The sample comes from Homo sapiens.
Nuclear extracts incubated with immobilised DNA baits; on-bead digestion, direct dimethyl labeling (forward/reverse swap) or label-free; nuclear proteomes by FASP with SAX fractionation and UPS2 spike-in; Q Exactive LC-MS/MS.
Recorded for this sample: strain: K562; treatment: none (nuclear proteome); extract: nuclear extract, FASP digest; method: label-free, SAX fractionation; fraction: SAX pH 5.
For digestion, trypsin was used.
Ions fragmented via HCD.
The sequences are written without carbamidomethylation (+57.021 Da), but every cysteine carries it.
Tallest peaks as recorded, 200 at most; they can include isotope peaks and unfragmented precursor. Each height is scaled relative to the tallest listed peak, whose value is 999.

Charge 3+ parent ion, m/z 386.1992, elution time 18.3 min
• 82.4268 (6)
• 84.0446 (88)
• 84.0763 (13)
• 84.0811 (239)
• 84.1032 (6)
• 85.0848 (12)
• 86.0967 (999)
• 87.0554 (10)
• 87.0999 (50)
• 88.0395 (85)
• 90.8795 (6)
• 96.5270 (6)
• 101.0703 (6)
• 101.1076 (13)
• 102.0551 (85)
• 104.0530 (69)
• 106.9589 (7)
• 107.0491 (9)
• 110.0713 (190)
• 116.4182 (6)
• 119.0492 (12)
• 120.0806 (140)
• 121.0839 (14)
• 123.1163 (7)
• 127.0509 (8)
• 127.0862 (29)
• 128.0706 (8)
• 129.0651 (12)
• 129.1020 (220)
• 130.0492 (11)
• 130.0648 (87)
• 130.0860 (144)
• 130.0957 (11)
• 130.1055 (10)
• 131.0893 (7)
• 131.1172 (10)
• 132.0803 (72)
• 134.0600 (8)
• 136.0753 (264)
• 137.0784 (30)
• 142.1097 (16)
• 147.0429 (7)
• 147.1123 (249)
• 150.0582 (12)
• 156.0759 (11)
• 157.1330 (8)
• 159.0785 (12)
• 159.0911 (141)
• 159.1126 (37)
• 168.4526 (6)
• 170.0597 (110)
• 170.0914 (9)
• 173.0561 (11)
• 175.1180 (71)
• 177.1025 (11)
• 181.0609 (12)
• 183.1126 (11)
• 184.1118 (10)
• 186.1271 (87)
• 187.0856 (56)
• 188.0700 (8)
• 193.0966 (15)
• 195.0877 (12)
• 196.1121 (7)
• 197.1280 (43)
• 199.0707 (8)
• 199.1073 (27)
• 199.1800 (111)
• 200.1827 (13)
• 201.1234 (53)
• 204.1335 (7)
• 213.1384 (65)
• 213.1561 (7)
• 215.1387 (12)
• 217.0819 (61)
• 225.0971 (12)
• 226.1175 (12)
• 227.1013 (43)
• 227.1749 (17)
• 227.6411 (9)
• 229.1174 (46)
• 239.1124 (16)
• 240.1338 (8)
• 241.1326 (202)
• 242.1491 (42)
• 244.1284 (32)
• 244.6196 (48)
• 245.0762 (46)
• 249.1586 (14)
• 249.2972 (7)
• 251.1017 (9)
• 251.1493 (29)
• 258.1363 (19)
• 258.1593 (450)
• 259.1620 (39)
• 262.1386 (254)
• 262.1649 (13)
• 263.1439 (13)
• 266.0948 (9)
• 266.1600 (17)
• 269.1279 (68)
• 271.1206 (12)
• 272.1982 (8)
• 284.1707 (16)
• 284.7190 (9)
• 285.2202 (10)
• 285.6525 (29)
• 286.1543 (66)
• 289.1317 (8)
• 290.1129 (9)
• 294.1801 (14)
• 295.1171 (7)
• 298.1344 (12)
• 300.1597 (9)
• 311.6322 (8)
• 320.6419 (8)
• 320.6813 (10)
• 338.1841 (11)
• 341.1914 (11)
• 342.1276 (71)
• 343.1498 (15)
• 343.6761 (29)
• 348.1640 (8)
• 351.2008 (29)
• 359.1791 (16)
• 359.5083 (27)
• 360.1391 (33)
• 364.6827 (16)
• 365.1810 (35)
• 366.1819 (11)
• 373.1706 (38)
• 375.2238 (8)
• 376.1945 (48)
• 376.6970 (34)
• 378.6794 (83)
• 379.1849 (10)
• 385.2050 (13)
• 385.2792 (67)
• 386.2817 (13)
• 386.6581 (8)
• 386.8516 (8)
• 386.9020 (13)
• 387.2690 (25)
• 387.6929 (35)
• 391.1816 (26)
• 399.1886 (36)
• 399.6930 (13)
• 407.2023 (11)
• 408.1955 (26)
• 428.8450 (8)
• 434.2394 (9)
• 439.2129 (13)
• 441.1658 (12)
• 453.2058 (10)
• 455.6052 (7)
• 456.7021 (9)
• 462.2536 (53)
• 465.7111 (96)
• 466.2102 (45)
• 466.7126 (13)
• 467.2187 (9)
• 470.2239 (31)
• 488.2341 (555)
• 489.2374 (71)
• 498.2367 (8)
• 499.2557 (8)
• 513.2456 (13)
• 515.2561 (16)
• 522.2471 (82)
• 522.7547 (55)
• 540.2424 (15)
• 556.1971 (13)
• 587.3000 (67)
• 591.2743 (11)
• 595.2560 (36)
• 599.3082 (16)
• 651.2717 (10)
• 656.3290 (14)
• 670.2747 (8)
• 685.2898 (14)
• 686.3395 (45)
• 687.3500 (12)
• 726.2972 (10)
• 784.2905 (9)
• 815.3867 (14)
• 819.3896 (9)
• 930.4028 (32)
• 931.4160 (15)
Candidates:
#1 ILDESHSIDK (0.99)
Formula: C49H81N13O19
Calculated mass: 1155.5772 Da
Mass error: -1.2 ppm
Intensity explained: 41%
From protein: Chromodomain-helicase-DNA-binding protein 8 (CHD8, Q9HCK8)
Organism: Homo sapiens
Precursor neutral mass: 1155.576 Da
Assigned peaks:
  84.04 immonium E-H2O
  84.08 immonium K-NH3
  85.08 immonium K-NH3 M+1
  86.10 immonium L/I
  87.10 immonium L/I M+1
  88.04 immonium D
  101.11 immonium K
  102.06 immonium E
  110.07 immonium H
  129.10 y1-H2O
  130.09 y1-NH3
  131.09 y1-NH3 M+1
  147.11 y1
  199.18 a2
  200.18 a2 M+1
  227.17 b2
  244.13 y2-H2O
  262.14 y2
  263.14 y2 M+1
  300.16 y5++
  343.68 y6++
  348.16 b6++
  375.22 y3
  399.19 y7-H2O++
  399.69 y7-H2O++ M+1
  408.20 y7++
  453.21 int HSID
  456.70 y8-H2O++
  462.25 y4
  465.71 y8++
  466.21 y8++ M+1
  466.71 y8++ M+2
  467.22 y8++ M+3
  513.25 y9-H2O++
  522.25 y9++
  599.31 y5
  686.34 y6
  815.39 y7
  930.40 y8